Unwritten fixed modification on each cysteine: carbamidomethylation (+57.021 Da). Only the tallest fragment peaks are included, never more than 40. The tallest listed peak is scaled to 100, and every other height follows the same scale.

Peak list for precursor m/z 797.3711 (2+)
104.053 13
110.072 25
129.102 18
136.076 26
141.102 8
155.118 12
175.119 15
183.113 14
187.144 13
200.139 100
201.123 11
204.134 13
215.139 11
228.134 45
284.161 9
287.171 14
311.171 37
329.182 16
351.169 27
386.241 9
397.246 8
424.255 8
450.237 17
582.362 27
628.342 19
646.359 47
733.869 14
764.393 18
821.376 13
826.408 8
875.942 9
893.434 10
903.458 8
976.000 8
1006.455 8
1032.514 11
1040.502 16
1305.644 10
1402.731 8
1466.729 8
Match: (fo)-VAMSHFEPSEYIR [very low, 25%] / VAMS(fo)HFEPSEYIR [very low, 10%] / something unlisted [medium, 65%]
Precursor neutral mass: 1592.728 Da
Interpreted peaks for the leading candidate: immonium Y = 136.076; immonium H = 110.072; y6 = 764.393; y8 = 1040.502; y1 = 175.119; immonium M = 104.053; y7 = 893.434

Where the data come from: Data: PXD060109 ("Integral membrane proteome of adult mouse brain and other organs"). Biological source: Mus musculus. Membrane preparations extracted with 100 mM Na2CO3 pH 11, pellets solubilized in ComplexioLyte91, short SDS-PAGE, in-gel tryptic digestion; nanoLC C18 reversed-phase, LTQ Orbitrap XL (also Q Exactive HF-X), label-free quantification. Conditions of this sample: genotype: wild type; material: skeletal muscle; extract: integral membrane fraction (carbonate-extracted); time: adult. Proteins were subjected to digestion with trypsin.